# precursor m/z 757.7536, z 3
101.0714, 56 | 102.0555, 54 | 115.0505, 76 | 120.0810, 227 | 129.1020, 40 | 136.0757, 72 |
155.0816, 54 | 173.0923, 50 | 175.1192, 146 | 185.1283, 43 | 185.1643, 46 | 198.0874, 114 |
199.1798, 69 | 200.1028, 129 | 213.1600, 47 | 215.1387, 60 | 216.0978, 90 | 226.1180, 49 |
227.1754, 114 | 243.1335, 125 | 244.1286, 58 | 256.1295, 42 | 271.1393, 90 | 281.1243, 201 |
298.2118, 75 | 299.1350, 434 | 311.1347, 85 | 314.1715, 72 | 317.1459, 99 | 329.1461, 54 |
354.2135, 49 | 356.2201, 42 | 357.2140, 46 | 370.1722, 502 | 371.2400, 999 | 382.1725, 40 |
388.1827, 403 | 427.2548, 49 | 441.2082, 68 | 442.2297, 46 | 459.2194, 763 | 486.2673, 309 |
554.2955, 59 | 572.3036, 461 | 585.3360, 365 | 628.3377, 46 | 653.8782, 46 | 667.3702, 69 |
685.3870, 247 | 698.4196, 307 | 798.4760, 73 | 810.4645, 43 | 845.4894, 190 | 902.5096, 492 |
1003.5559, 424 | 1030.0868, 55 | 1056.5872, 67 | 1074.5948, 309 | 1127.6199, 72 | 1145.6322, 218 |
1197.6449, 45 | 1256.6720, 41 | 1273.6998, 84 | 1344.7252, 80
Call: (+43.01)-ATTAALLLEAQAATGFLVDPVR [0.99]
Molecular formula: C101H167N27O32; Calculated mass: 2270.2270 Da; Share of listed intensity explained: 94%; Bond coverage: 20 of 21; From protein: Plectin (PLEC, Q15149); Protein's organism: Homo sapiens; Measured neutral mass: 2270.239 Da; Order not fixed by the main ion series: P20-V21
Peak assignments:
371.2400: y3+
459.2194: b5+
370.1722: b4-H2O+
902.5096: y8+
572.3036: b6+
299.1350: b3-H2O+
1003.5559: y9+
388.1827: b4+
585.3360: y5+
486.2673: y4+
1074.5948: y10+
698.4196: y6+
685.3870: b7+
120.0810: Imm-F
1145.6322: y11+
845.4894: y7+
175.1192: y1+
200.1028: internal-AQ
243.1335: internal-LE
198.0874: b2-H2O+
227.1754: internal-LL
317.1459: b3+
271.1393: internal-AQA
216.0978: b2+
311.1347: internal-EAQ-H2O
1273.6998: y12+
1344.7252: y13+
115.0505: b1+
298.2118: internal-ALL
798.4760: b8+
314.1715: internal-LEA
1127.6199: y11-H2O+
199.1798: internal-LL-CO
441.2082: b5-H2O+
1056.5872: y10-H2O+
215.1387: internal-LE-CO
554.2955: b6-H2O+
244.1286: internal-TAA
101.0714: Imm-Q
102.0555: Imm-E
155.0816: internal-TA-H2O
329.1461: internal-EAQ
173.0923: internal-TA
226.1180: internal-TAA-H2O
354.2135: y3-NH3+
427.2548: internal-LLEA
213.1600: internal-LV
442.2297: internal-LEAQ
357.2140: internal-TAAL
185.1643: internal-LV-CO
628.3377: y12-H2O++
1197.6449: b12+
185.1283: internal-AL
356.2201: internal-LLE
1256.6720: y12-NH3+

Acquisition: Source species: Homo sapiens. Sample conditions: material: cell line; strain: SNU119. The protease used was trypsin. Dissociation method: HCD.